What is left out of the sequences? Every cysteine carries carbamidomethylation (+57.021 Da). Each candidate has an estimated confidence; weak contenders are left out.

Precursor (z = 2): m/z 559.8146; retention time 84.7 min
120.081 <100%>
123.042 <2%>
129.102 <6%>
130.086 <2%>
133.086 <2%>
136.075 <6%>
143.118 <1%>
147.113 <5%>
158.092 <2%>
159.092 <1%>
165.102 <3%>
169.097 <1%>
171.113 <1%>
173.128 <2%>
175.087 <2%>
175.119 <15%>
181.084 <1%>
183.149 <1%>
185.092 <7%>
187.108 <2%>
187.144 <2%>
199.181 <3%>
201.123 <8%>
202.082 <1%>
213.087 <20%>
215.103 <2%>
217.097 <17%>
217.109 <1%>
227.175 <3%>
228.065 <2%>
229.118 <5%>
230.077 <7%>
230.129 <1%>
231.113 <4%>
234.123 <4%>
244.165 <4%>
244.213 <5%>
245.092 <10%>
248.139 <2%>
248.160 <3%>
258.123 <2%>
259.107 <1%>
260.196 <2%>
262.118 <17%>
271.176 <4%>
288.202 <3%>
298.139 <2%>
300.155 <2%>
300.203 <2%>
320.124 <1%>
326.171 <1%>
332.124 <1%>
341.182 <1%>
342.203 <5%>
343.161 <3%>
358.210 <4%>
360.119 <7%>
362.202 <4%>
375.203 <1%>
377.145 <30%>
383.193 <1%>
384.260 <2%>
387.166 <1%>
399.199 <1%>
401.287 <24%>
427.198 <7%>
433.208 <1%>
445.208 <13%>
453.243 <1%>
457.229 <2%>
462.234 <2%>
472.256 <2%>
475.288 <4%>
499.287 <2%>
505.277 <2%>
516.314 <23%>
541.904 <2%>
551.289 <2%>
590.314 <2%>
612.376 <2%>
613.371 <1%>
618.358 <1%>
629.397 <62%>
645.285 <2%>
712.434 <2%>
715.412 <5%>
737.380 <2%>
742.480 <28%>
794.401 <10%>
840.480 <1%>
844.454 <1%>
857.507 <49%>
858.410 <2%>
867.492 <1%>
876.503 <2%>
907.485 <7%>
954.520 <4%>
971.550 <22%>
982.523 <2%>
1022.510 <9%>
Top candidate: FNDILDLLR
Confidence: 99%
Modified residues: none; Chemical formula: C51H83N13O15; Mass error: +1.3 ppm; Intensity explained: 66%; Cleavages seen: 8 of 8; Protein match: Rho guanine nucleotide exchange factor, putative (EHI_078740, C4M4E9); Measured neutral mass: 1117.615 Da; Order taken from the database: none
Marked peaks:
175.119	y1
288.202	y2
401.287	y3
516.314	y4
629.397	y5
742.480	y6
857.507	y7
971.550	y8
262.118	b2
377.145	b3
158.092	y1-17
271.176	y2-17
384.260	y3-17
499.287	y4-17
612.376	y5-17
840.480	y7-17
954.520	y8-17
245.092	b2-17
360.119	b3-17
234.123	a2
199.181	int IL-28
201.123	int DI-28
202.082	int ND-28
227.175	int IL
229.118	int DI
230.077	int ND
342.203	int DIL
343.161	int NDI
457.229	int DILD
120.081	F immonium

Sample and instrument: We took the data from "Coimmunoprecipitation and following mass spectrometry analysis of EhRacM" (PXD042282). Derived from Entamoeba histolytica HM-1:IMSS. Conditions of this sample: strain: HM-1:IMSS; material: trophozoites; genotype: empty vector (pEhEx-HA mock); treatment: DSP crosslinking; medium: BIS medium; extract: anti-HA co-immunoprecipitation eluate. The protease used was trypsin. The mass spectrometer used for acquisition was Orbitrap Fusion Lumos.